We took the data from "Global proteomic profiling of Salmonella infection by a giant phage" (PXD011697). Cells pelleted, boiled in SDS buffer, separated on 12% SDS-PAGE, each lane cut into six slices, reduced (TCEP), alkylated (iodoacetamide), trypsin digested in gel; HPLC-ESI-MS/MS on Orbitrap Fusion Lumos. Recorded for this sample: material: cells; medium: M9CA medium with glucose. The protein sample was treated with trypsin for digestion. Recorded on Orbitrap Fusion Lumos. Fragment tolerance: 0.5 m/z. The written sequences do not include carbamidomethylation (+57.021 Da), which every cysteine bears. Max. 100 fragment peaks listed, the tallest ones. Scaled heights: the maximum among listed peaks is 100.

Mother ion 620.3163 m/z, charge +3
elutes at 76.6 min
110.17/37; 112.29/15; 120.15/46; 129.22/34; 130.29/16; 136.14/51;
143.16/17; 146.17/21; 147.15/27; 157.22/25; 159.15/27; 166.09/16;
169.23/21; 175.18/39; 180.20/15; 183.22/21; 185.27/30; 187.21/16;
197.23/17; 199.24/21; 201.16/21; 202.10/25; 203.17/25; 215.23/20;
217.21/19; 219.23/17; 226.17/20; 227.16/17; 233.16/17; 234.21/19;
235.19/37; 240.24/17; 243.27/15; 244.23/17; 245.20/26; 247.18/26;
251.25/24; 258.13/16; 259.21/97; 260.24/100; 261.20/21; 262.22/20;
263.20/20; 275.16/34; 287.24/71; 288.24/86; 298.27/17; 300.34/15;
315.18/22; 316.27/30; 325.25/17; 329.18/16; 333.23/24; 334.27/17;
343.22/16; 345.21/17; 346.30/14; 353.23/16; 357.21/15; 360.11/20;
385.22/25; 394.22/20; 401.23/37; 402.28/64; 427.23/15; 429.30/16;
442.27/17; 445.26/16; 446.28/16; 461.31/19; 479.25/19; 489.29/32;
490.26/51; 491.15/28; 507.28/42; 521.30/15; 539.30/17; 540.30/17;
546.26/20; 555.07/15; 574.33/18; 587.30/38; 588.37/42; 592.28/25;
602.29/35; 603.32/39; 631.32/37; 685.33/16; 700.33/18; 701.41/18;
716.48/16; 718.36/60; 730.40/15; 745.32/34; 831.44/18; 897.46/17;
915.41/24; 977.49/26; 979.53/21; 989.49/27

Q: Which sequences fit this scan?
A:
1. TPSMEQAIGLLSGGNQQK (99%)

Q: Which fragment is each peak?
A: y1 (147.15), b2 (199.24), a3 or y2-17 (258.13), y4^2 (259.21), y2 (275.16), y3-18 (385.22), b5 (546.26), y5 (574.33), y6 (631.32), y7 (718.36), b7 (745.32), y8 (831.44), b9 (915.41)

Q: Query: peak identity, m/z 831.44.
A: The signal at m/z 831.44 is annotated y8: the last 8 residues (LSGGNQQK), charge 1+.